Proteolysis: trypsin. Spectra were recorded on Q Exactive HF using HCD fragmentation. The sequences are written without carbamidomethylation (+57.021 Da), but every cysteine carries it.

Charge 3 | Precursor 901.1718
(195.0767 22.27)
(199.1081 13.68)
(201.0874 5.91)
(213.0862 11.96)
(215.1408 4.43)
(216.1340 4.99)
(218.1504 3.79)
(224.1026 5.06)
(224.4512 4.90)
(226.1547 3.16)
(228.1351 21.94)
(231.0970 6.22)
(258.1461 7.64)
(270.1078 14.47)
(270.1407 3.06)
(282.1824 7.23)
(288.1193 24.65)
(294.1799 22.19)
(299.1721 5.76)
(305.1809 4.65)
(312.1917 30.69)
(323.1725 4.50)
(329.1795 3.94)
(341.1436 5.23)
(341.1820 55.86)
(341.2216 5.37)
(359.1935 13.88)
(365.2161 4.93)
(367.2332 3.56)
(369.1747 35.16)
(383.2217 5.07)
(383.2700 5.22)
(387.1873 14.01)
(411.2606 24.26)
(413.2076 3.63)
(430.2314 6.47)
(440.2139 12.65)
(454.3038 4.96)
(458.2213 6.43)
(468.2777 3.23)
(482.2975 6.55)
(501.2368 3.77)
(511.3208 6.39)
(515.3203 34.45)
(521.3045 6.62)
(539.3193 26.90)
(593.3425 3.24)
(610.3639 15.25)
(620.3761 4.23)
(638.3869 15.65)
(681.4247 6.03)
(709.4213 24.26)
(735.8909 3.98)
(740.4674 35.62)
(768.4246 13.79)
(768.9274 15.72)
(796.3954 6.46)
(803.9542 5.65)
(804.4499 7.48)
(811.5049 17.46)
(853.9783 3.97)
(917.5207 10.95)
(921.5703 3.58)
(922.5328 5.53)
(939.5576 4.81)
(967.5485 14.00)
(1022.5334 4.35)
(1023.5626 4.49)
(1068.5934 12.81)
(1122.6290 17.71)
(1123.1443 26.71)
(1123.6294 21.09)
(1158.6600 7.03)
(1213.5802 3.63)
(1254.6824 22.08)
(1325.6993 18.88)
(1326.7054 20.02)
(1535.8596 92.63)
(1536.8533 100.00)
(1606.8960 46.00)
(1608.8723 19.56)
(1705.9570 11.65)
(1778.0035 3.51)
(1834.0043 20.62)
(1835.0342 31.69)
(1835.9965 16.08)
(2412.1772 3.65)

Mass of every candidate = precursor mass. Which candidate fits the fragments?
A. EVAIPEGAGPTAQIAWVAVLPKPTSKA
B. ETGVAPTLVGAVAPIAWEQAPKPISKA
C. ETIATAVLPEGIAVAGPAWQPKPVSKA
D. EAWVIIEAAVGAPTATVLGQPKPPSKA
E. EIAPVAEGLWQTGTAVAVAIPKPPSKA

It is B, ETGVAPTLVGAVAPIAWEQAPKPISKA. Counting the matched b and y ions gives 4 for A, 21 for B, 3 for C, 3 for D and 2 for E.

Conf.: 99%
Peak assignments:
y2	218.1504
y3	305.1809
y5	515.3203
y7	740.4674
y8	811.5049
y9	939.5576
y10	1068.5934
y11	1254.6824
y12	1325.6993
y14	1535.8596
y14^2+	768.4246
y15	1606.8960
y15^2+	803.9542
y16	1705.9570
y18	1834.0043
y18^2+	917.5207
y22^2+	1122.6290
b2	231.0970
b3	288.1193
b4	387.1873
b5	458.2213
y9-NH3	922.5328
b2-H2O	213.0862
b3-H2O	270.1078
b4-H2O	369.1747
b5-H2O	440.2139
a4	359.1935
a5	430.2314
internal PT	199.1081
internal TL	215.1408
internal SK	216.1340
internal PK	226.1547
internal GVA	228.1351
internal TGV	258.1461
internal API	282.1824
internal PTL-H2O	294.1799
internal GAVA	299.1721
internal PTL	312.1917
internal TGVA	329.1795
internal PTLV	411.2606
internal PTLVG	468.2777
internal PTLVGA	539.3193
y14^2+ isotope	768.9274
y15^2+ isotope	804.4499
y12 isotope	1326.7054
y14 isotope	1536.8533